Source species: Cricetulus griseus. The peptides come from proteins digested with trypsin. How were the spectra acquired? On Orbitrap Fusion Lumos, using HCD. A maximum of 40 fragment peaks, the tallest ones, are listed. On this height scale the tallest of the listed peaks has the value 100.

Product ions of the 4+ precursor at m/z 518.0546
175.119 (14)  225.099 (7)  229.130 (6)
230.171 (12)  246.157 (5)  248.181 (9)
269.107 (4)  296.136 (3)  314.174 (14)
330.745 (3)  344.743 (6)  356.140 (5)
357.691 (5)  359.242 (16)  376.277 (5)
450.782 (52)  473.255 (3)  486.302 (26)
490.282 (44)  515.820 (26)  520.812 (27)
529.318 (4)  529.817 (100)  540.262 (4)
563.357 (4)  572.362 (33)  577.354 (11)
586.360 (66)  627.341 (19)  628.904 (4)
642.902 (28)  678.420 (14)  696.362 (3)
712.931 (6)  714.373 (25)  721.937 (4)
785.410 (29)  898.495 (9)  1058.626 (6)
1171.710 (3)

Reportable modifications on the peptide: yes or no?
Yes. Reportable: a TMT 6/10/11-plex tag on the N-terminus and a TMT 6/10/11-plex tag on K1.

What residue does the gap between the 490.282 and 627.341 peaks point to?
Delta = 137.059; match: histidine (H) (residue mass 137.059).

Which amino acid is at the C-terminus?
Arginine (R).

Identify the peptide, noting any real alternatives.
* (tmt)-K(tmt)TPDASLLASHMLAR - very high, 99%

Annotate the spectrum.
| m/z | ion |
|---|---|
| 175.119 | y1 |
| 225.099 | int(SH) |
| 229.130 | y2-NH3 |
| 230.171 | cleaved tag |
| 246.157 | y2 |
| 269.107 | int(HM) |
| 296.136 | int(ASH) |
| 314.174 | y5²⁺ |
| 344.743 | b2²⁺ |
| 356.140 | int(SHM) |
| 357.691 | y6²⁺ |
| 359.242 | y3 |
| 450.782 | b4²⁺ |
| 473.255 | y4-NH3 |
| 486.302 | b5²⁺ |
| 490.282 | y4 |
| 520.812 | b6-H2O²⁺ |
| 529.817 | b6²⁺ |
| 577.354 | b7-H2O²⁺ |
| 586.360 | b7²⁺ |
| 627.341 | y5 |
| 642.902 | b8²⁺ |
| 678.420 | b9²⁺ |
| 696.362 | y6-H2O |
| 712.931 | b10-H2O²⁺ |
| 714.373 | y6 |
| 721.937 | b10²⁺ |
| 785.410 | y7 |
| 898.495 | y8 |
| 1058.626 | b6 |
| 1171.710 | b7 |